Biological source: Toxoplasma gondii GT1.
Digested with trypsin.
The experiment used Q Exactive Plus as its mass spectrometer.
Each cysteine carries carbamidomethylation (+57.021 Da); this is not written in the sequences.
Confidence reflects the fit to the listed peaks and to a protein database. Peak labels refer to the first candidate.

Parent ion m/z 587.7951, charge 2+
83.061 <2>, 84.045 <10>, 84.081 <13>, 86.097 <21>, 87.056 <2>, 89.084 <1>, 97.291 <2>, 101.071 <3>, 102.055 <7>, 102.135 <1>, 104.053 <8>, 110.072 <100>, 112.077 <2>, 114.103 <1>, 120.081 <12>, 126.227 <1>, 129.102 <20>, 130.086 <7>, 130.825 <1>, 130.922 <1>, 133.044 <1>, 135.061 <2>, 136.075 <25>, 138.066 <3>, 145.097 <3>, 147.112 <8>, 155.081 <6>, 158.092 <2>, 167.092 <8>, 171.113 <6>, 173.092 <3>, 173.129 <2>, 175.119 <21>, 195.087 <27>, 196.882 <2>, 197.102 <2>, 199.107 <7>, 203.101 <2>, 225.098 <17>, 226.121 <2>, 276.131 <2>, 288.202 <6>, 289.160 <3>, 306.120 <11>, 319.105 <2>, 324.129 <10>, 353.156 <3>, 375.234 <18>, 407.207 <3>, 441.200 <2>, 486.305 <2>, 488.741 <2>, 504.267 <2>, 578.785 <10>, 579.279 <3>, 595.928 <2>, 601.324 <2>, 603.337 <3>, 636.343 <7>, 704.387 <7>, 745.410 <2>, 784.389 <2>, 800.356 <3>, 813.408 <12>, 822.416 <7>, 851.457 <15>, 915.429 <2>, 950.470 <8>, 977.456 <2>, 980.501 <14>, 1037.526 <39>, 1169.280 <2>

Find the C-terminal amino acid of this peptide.
Arginine [R].

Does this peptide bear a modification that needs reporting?
No, none.

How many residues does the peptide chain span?
The peptide is 10 residues long.

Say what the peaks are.
175.119	y1
375.234	y3
603.337	y5
704.387	y6
851.457	y7
980.501	y8
1037.526	y9
195.087	b2
324.129	b3
800.356	b7
158.092	y1-17
306.120	b3-18
167.092	a2
578.785	prec-18^2
579.279	prec-17^2
84.045	imm. E-18
86.097	imm. L/I
102.055	imm. E
110.072	imm. H
120.081	imm. F

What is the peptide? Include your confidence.
- HGEFTLDTVR (confidence 99%)

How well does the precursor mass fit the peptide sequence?
Since the calculated m/z is 587.7962, the error works out to -1.9 ppm.

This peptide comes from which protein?
Rhoptry neck protein RON5 (TGGT1_311470, S7W8Q7), residues 892 to 901.

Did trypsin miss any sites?
No, none.